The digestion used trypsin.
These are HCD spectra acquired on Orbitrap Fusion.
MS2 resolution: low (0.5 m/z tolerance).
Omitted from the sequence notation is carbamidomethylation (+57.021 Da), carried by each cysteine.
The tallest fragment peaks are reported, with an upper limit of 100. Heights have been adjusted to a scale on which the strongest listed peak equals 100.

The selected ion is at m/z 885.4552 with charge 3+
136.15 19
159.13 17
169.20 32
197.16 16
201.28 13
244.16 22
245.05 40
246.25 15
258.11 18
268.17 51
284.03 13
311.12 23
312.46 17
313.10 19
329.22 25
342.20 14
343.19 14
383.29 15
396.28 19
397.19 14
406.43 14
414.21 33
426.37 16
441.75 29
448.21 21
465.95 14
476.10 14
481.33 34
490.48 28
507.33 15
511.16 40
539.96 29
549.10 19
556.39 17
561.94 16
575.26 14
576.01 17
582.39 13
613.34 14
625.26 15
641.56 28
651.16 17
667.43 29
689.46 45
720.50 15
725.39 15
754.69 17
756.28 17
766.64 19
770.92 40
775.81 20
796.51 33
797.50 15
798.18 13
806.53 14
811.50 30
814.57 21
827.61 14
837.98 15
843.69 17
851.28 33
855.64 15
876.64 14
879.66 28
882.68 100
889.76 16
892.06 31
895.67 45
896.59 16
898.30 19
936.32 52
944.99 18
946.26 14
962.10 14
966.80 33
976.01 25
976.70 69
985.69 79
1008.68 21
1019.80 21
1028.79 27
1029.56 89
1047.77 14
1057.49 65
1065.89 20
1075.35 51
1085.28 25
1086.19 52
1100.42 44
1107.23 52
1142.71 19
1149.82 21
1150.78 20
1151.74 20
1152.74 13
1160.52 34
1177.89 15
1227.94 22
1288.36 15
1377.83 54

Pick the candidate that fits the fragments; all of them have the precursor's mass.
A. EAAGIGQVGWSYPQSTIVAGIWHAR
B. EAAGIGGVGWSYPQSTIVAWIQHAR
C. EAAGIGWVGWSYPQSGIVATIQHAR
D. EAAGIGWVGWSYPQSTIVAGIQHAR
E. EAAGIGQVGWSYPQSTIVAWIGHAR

The answer is C. Matched b and y ions: 10 for A, 14 for B, 22 for C, 19 for D and 10 for E.

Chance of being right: 0.99
Peak labels: 136.15: imm. Y; 159.13: imm. W; 201.28: b2; 244.16: a3; 311.12: b4-H2O; 329.22: b4; 383.29: y3; 481.33: b6-H2O; 511.16: y4; 667.43: b7-H2O; 689.46: y13(2+); 725.39: y6; 770.92: y14(2+); 796.51: y7; 797.50: y7 13C; 814.57: y15(2+); 879.66: precursor-H2O(3+); 895.67: y8; 896.59: y8 13C; 936.32: y17(2+); 985.69: y18(2+); 1008.68: y9; 1107.23: y20(2+); 1227.94: y23(2+); 1377.83: y13